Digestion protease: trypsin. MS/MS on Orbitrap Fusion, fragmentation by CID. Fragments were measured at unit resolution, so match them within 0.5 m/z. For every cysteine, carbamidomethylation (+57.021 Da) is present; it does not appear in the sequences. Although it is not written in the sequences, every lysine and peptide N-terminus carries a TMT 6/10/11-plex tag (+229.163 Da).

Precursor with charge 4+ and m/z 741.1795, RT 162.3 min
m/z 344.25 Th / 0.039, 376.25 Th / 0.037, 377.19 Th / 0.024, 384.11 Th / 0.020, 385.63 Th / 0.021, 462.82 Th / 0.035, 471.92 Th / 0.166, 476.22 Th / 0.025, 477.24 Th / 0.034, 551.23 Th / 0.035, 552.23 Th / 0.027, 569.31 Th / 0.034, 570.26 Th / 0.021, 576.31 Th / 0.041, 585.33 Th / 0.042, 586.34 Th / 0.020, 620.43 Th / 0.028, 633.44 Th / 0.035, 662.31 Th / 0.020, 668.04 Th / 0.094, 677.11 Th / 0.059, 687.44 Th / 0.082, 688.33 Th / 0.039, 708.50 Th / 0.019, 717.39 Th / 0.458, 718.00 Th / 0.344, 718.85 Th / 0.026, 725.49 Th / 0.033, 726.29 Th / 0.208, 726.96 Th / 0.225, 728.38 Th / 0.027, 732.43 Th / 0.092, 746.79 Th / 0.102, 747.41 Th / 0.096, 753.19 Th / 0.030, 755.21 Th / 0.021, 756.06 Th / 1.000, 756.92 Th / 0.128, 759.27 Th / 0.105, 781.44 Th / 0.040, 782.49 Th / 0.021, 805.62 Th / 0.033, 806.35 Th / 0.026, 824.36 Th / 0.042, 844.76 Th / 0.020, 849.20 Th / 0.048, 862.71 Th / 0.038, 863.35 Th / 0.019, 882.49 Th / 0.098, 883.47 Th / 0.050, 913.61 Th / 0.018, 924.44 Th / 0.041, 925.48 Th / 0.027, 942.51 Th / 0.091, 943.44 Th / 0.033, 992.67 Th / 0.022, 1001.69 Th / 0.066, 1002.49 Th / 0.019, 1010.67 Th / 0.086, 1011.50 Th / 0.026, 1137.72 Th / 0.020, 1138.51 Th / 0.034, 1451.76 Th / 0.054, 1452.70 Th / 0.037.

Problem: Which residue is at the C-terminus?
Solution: That is lysine (K).

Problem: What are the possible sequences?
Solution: IEIPVTPTGQSVPSSPSIPGTPTLK
Probability correct: 0.99
Alternatives: -

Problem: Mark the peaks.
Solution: 376.25 y1, 687.44 y4, 344.25 y4^2, 942.51 y7, 471.92 y7^2, 620.43 y10^2, 756.06 y13^2, 805.62 y14^2, 585.33 b3, 781.44 b5, 882.49 b6, 1137.72 b9, 1451.76 b12, 726.29 b12^2, 1010.67 b18^2, 924.44 y7-18, 746.79 y13-18^2, 717.39 b12-18^2, 586.34 b3 iso1, 688.33 y4 iso1, 782.49 b5 iso1, 883.47 b6 iso1, 943.44 y7 iso1, 1452.70 b12 iso1

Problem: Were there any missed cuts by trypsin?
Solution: No missed sites.